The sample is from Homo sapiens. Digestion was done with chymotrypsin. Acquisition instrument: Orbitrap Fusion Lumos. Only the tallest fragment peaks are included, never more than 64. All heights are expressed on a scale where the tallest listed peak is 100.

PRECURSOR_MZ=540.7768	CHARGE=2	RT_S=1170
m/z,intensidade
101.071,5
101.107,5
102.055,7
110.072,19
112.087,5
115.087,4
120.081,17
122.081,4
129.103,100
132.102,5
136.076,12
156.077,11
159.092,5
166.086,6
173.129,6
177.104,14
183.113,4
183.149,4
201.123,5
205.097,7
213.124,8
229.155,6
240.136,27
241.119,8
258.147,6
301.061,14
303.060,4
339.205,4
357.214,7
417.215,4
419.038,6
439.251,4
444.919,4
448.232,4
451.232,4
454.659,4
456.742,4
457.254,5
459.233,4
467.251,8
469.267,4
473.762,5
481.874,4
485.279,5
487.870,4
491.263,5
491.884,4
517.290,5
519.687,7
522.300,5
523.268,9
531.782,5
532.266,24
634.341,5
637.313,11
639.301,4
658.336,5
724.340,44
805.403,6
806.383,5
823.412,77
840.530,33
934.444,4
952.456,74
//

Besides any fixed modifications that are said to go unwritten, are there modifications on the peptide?
Nope.

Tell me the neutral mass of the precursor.
1079.539 Da, where the mass equals 2 times (m/z − 1.00728).

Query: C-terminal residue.
F, that is, phenylalanine.

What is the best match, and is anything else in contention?
KEVSWREF
Posterior probability: 0.99

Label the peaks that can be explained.
- a1, 101.107
- imm. E, 102.055
- imm. R-NH3, 112.087
- imm. F, 120.081
- imm. W, 159.092
- y1, 166.086
- b2-H2O, 240.136
- b2-NH3, 241.119
- b2, 258.147
- b3-H2O, 339.205
- b3, 357.214
- y3, 451.232
- parent-H2O²⁺, 531.782
- parent-NH3²⁺, 532.266
- y4, 637.313
- y5, 724.340
- y6-H2O, 805.403
- y6-NH3, 806.383
- y6, 823.412
- y7-H2O, 934.444
- y7, 952.456